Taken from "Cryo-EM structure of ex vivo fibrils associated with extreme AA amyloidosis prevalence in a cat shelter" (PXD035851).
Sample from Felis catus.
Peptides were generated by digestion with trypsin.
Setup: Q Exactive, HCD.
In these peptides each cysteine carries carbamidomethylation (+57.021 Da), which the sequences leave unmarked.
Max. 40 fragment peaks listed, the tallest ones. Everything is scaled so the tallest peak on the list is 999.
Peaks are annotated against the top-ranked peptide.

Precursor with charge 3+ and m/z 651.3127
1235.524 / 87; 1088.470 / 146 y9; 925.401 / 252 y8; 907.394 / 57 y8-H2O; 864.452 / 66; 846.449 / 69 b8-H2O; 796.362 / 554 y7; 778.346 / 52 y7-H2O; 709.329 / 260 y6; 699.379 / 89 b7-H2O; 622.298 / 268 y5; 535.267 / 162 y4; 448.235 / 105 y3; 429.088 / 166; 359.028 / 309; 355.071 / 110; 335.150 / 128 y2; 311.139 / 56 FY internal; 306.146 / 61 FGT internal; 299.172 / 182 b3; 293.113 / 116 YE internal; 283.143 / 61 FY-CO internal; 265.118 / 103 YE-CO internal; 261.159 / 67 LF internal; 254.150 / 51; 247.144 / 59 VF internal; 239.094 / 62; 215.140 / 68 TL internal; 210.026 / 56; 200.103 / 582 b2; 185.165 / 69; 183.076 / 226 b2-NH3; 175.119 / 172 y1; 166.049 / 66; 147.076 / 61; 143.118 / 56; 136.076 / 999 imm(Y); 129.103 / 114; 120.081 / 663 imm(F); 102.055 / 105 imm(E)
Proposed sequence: AQVFGTLFYESSSSICR
Confidence: high, 99%
PTMs: only the fixed ones | Precursor error: +0.9 ppm | Explained intensity: 82% | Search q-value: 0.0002 | From protein: LCCL domain-containing protein (CRISPLD2, A0ABI7WHY0)